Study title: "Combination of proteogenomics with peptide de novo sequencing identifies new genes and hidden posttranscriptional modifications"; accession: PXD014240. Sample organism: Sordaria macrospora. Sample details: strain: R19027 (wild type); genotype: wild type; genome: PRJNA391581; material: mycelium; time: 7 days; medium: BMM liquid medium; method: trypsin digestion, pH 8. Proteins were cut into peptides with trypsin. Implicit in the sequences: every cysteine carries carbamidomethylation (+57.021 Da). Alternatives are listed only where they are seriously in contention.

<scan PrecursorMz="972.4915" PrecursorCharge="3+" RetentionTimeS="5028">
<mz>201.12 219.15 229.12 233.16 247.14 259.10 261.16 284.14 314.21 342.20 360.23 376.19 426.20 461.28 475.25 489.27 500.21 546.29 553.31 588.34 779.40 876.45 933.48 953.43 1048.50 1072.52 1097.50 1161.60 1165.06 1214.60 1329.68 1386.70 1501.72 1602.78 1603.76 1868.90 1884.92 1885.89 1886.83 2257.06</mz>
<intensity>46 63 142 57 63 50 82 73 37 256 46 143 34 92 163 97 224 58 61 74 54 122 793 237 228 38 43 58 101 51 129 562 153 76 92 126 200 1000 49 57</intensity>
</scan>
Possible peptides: {"LDIFVANSGIPWTDGPALDGPPESYKR": "firm, 99%"}
Mods: none; Calculated monoisotopic mass: 2914.4501 Da; From protein: L-xylulose reductase (SMACR_02649, A0A8S9A606); Taxon: Sordaria macrospora
Assigned peaks: int. FV-CO 219.15, b2 229.12, int. IF-CO 233.16, int. FV 247.14, int. NSG 259.10, int. IF 261.16, int. PW 284.14, a3 314.21, b3 342.20, int. IFV 360.23, int. DIF 376.19, a4 461.28, int. DIFV 475.25, b4 489.27, int. PWTD 500.21, y4 553.31, b5 588.34, y6 779.40, y7 876.45, y8 933.48, y9 1048.50, y10 1161.60, y12 1329.68, y13 1386.70, y14 1501.72, y15 1602.78, y17 1885.89